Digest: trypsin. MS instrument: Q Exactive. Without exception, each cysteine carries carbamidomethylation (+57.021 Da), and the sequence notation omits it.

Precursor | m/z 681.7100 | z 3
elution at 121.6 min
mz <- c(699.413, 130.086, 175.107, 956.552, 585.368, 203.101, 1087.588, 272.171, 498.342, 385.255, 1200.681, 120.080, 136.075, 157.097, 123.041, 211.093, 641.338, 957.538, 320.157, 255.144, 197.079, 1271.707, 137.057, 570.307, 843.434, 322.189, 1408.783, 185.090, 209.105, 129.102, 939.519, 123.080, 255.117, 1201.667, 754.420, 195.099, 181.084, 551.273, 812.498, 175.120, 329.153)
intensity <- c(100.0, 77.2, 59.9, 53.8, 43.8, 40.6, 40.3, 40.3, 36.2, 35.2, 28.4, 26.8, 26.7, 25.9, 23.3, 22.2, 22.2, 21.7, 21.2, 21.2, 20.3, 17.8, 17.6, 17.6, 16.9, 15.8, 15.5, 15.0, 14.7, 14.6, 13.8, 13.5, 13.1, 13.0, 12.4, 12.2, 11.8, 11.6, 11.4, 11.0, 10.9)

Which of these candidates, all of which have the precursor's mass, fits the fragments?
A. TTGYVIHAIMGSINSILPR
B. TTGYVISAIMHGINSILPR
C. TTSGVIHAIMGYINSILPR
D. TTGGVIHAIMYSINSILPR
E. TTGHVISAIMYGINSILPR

Select A (TTGYVIHAIMGSINSILPR).

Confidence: 90%
Labelled peaks:
175.12,y1
272.17,y2
385.26,y3
498.34,y4
585.37,y5
699.41,y6
812.50,y7
956.55,y9
1087.59,y10
1200.68,y11
1271.71,y12
1408.78,y13
203.10,b2
843.43,b8
255.14,y2-NH3
939.52,y9-NH3
185.09,b2-H2O
175.11,a2
209.11,int(HA)
320.16,int(GYV)
322.19,int(IHA)
136.08,immonium Y